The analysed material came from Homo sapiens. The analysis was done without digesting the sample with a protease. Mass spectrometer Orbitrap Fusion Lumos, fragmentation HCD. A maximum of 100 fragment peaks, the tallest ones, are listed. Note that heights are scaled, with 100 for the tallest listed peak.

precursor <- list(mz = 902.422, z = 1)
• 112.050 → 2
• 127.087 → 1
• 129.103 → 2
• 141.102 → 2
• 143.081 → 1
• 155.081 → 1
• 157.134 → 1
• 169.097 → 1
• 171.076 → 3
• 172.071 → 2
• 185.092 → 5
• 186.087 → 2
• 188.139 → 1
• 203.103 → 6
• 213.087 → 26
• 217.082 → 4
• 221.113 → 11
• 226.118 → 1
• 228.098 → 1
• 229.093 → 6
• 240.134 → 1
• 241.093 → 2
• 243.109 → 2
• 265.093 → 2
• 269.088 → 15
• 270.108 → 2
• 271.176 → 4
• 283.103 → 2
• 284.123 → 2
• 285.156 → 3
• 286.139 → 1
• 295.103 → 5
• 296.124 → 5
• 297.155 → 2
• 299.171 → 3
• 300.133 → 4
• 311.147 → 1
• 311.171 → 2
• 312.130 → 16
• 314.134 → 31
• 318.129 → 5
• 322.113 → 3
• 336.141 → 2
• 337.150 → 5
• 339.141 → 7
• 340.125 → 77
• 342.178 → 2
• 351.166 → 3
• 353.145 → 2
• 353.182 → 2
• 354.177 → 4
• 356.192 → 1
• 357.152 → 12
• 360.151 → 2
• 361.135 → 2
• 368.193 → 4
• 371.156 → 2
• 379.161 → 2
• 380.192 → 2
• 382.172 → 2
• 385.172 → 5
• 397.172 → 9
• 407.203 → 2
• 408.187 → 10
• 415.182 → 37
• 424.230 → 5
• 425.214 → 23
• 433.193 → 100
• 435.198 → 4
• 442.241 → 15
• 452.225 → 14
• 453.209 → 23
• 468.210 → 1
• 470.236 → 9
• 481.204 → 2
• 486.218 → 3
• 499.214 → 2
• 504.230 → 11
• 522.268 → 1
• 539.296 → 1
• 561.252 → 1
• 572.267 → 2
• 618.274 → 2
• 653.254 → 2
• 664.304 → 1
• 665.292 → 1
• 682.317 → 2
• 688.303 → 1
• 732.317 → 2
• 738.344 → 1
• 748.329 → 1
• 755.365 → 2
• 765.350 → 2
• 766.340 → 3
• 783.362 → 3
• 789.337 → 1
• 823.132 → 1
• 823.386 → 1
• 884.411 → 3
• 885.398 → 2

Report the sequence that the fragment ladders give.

The precursor's neutral mass is 901.415 Da, given m/z 902.422 and charge 1+.

Here is the y series, read from the C-terminus and starting from water plus a proton (19.018):
y2 221.113: +202.095 = a gap that may be A + M, or C + V, or T + T (this step gives no order)
y3 336.141: +115.028 = D
y4 433.193: +97.052 = P
y5 504.230: +71.037 = A
y6 561.252: +57.022 = G
y7 618.274: +57.022 = G
y8 732.317: +114.043 = N
y9 789.337: +57.020 = G
Spacing between the final y ion and MH+: 113.09 = L/I

We read the b series from the N-terminus, starting from a proton (1.007):
b 285.156: +284.149 = a gap that may be Q + R (this step gives no order)
b 342.178: +57.022 = G
b 470.236: +128.058 = a gap that may be Q, or A + G (this step gives no order)
b 682.317: +212.081 = a gap that may be D + P (this step gives no order)
b 783.362: +101.045 = T
What is left from the last b ion to MH+ less water: 101.05 = T

matched_peptide = IGNGGAPDTT; calculated_mass = 901.414 Da. The mass differences alone cannot distinguish L from I.

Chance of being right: 0.99
Assigned peaks:
186.087: int(GGA)
203.103: y2-H2O
221.113: y2
226.118: int(GAP)
229.093: int(GNG)
284.123: int(APD)
285.156: b3
296.124: int(PDT-H2O)
314.134: int(PDT)
318.129: y3-H2O
336.141: y3
342.178: b4
382.172: b5-NH3
385.172: int(APDT)
415.182: y4-H2O
433.193: y4
442.241: a6
452.225: b6-H2O
453.209: b6-NH3
470.236: b6
486.218: y5-H2O
504.230: y5
561.252: y6
618.274: y7
664.304: b8-H2O
665.292: b8-NH3
682.317: b8
732.317: y8
755.365: a9
765.350: b9-H2O
766.340: b9-NH3
783.362: b9
789.337: y9
884.411: parent-H2O
885.398: parent-NH3